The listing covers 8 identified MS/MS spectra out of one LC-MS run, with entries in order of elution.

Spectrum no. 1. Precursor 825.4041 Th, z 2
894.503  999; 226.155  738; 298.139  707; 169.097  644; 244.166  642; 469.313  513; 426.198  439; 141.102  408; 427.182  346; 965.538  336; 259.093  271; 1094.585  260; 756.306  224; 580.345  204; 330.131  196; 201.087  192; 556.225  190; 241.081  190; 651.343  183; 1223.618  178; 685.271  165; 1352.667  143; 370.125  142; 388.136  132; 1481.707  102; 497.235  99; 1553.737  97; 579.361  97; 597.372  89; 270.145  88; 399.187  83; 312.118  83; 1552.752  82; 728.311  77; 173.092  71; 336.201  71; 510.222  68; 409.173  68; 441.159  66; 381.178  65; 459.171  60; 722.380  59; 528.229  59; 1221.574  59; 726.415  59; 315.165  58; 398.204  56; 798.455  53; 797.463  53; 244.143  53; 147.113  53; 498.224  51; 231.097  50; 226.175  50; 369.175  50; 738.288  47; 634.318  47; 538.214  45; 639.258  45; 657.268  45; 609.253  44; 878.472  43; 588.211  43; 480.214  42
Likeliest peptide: PAEEEEAPAEQPKPK
Certainty: 99%
Annotated peaks:
mz,ion
147.113,y_1+
244.166,y_2+
469.313,y_4+
597.372,y_5+
726.415,y_6+
894.503,y_8+
965.538,y_9+
1094.585,y_10+
1223.618,y_11+
1352.667,y_12+
1481.707,y_13+
1552.752,y_14+
169.097,b_2+
298.139,b_3+
427.182,b_4+
556.225,b_5+
685.271,b_6+
756.306,b_7+
226.155,y_2-H2O+
580.345,y_5-NH3+
409.173,b_4-H2O+
538.214,b_5-H2O+
738.288,b_7-H2O+
141.102,a_2+
270.145,a_3+
399.187,a_4+
528.229,a_5+
657.268,a_6+
728.311,a_7+
173.092,internal AE-CO
201.087,internal AE
231.097,internal EE-CO
241.081,internal EE-H2O
259.093,internal EE
312.118,internal AEE-H2O
330.131,internal AEE
369.175,internal EAPA
370.125,internal EEE-H2O
388.136,internal EEE
426.198,internal PAEQ
459.171,internal AEEE
651.343,internal PAEQPK

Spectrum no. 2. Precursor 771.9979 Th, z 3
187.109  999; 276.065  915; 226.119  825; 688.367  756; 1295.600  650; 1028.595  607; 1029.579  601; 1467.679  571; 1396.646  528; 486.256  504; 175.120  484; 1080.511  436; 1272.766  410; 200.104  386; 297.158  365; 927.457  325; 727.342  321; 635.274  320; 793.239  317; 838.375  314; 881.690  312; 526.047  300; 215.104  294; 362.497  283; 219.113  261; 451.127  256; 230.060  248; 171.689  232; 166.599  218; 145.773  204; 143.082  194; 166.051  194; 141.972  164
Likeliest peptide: DVC[Carbamidomethyl]DMPQATSEEFDAQAKDR selected as M+1
Certainty: 90%
Annotated peaks:
mz,ion
175.120,y_1+
688.367,y_6+
1295.600,y_11+
1396.646,y_12+
1467.679,y_13+
215.104,b_2+
838.375,y_15-NH3++
187.109,a_2+
297.158,internal PQA

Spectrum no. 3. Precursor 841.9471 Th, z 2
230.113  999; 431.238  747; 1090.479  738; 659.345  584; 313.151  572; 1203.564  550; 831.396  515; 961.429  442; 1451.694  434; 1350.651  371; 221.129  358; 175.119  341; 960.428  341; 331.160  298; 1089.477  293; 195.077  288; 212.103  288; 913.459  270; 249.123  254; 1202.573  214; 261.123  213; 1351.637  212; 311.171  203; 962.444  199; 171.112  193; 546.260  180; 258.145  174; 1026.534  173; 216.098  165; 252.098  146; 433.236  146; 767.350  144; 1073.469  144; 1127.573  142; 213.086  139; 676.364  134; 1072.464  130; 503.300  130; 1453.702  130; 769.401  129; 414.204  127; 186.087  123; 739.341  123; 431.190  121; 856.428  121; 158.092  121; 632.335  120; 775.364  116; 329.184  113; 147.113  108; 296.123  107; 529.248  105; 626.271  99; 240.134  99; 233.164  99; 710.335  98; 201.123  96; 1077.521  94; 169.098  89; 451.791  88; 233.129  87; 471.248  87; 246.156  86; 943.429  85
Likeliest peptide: IGLSANTLGSHEGWIK
Certainty: 90%
Annotated peaks:
mz,ion
147.113,y_1+
503.300,y_4+
632.335,y_5+
769.401,y_6+
856.428,y_7+
913.459,y_8+
1026.534,y_9+
1127.573,y_10+
171.112,b_2+

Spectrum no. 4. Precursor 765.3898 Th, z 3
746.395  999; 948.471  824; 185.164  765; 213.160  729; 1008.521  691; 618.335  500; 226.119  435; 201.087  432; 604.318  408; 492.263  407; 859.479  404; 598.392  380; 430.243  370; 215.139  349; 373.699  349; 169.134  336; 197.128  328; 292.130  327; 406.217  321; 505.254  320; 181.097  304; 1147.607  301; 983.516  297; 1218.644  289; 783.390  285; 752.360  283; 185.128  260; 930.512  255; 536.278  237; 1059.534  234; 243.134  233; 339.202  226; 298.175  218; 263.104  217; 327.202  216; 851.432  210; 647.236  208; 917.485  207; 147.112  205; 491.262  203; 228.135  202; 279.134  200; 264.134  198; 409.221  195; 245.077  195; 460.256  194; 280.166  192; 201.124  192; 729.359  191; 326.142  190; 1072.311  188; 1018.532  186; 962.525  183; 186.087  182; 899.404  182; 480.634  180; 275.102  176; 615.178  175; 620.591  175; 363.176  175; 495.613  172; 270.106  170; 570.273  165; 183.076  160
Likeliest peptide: AAPHGAIQLAEASEPVTDGANKF
Certainty: 90%
Annotated peaks:
mz,ion
536.278,y_5+
752.360,y_7+
851.432,y_8+
948.471,y_9+
505.254,b_6+
618.335,b_7+
746.395,b_8+
373.699,b_8++
859.479,b_9+
430.243,b_9++
930.512,b_10+
729.359,b_8-NH3+
280.166,internal PVT-H2O
298.175,internal PVT
363.176,internal APHG
604.318,internal PHGAIQ

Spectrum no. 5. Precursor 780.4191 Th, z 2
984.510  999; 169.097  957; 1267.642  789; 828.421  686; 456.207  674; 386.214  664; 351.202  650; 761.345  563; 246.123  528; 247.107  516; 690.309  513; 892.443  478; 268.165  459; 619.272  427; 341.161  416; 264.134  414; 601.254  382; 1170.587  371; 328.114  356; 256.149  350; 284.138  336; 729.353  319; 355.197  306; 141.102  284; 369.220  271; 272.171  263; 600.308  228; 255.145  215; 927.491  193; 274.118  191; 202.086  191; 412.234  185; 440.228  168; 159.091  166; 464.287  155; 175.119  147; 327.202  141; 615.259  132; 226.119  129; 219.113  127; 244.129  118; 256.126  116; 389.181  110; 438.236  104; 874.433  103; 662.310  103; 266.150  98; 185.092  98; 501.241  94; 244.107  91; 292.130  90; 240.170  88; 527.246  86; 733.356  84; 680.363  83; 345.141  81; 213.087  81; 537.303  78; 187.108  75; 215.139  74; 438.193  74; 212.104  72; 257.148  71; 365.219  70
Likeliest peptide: VSPAVTIPDDKYAAL
Certainty: 85%
Competing matches: something else [15%]
Annotated peaks:
mz,ion
680.363,y_6+
892.443,y_8+
187.108,b_2+
355.197,b_4+
874.433,y_8-H2O+
169.097,b_2-H2O+
266.150,b_3-H2O+
537.303,b_6-H2O+
327.202,a_4+

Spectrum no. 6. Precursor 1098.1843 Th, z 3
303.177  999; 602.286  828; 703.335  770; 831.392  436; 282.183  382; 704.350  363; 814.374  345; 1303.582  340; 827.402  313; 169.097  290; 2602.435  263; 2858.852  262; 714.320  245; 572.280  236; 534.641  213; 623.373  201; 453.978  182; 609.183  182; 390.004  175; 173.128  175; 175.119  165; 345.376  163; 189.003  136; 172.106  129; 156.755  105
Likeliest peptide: SIDFHNLGFNETPALMSIDDELQTPSDQR selected as M+2
Certainty: 90%
Annotated peaks:
mz,ion
175.119,y_1+
303.177,y_2+
602.286,y_5+
703.335,y_6+
831.392,y_7+
1303.582,y_11+
714.320,b_6+
827.402,b_7+
814.374,y_7-NH3+
173.128,a_2+
169.097,internal PA
282.183,internal PAL

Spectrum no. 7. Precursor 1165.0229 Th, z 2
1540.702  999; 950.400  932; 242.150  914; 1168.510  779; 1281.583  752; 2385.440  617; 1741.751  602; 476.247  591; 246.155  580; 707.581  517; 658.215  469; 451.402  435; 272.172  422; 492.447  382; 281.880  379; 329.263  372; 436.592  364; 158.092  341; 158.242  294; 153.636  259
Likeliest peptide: AGLVMDAMEELAFTEEDTEAR selected as M+1
Certainty: 90%
Annotated peaks:
mz,ion
246.155,y_2+
476.247,y_4+
950.400,y_8+
1168.510,y_10+
1281.583,y_11+
1741.751,y_15+
242.150,b_3+
158.092,y_1-NH3+

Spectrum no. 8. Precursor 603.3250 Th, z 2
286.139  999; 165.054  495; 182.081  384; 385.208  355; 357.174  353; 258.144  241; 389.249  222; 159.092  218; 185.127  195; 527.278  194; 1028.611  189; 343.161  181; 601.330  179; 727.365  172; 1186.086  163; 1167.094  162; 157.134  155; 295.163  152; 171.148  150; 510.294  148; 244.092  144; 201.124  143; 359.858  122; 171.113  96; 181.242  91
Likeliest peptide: DGIVVAGDIALY
Certainty: 90%
Annotated peaks:
mz,ion
182.081,y_1+
295.163,y_2+
286.139,b_3+
385.208,b_4+
727.365,b_8+
258.144,a_3+
244.092,internal AGD
343.161,internal VAGD
357.174,internal AGDI

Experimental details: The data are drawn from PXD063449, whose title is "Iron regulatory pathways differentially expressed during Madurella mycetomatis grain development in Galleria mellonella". Sampled organism(s): Madurella mycetomatis. The sample: strain: MM55; material: mycelia; treatment: iron limitation; time: 7 days; medium: iron-deplete yeast nitrogen base with glucose and glutamine, pH 6.5; extract: SDS lysate, FASP tryptic digest. Digestion protease: trypsin. The instrument in this experiment was Q Exactive; ions were fragmented by HCD.